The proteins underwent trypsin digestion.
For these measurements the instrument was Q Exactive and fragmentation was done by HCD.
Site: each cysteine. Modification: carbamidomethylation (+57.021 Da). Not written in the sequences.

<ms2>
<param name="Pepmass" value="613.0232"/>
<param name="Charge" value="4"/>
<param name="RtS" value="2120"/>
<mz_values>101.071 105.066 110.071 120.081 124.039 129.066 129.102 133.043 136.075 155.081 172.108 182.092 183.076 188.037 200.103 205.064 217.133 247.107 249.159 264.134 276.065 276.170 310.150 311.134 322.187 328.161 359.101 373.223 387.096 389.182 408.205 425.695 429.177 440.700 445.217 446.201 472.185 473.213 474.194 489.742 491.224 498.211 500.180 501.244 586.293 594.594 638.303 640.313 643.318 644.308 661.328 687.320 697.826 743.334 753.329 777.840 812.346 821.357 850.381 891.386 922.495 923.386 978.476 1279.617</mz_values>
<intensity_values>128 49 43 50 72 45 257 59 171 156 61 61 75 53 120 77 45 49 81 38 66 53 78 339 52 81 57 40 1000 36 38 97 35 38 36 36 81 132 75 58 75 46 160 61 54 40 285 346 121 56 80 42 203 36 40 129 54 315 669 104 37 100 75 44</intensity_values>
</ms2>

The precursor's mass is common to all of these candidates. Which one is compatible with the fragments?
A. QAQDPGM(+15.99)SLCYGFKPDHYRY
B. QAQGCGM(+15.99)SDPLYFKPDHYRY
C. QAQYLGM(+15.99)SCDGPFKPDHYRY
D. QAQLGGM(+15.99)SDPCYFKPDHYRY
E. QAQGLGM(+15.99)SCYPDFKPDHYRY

Answer C: QAQYLGM(+15.99)SCDGPFKPDHYRY. Matches among the b and y ions: 9 for A, 9 for B, 18 for C, 9 for D and 9 for E.

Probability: 0.99
Explained peaks: 101.07 a1, 110.07 imm. H, 120.08 imm. F, 133.04 imm. C(cam), 136.08 imm. Y, 155.08 int GP, 172.11 a2, 182.09 b2-18, 183.08 b2-17, 200.10 b2, 205.06 int GM(+15.99), 276.07 int CD, 276.17 int FK, 310.15 b3-18, 311.13 b3-17, 328.16 b3, 373.22 int PFK, 408.21 y9^3, 425.70 y6^2, 473.21 b4-18, 474.19 b4-17, 489.74 y7^2, 491.22 b4, 501.24 y3, 586.29 b5-18, 638.30 y4, 640.31 y10^2, 643.32 b6-18, 644.31 b6-17, 661.33 b6, 697.83 y11^2, 753.33 y5, 777.84 y12^2, 812.35 y13-18^2, 821.36 y13^2, 850.38 y6, 891.39 y15-64^2, 923.39 y15^2, 978.48 y7, 1279.62 y10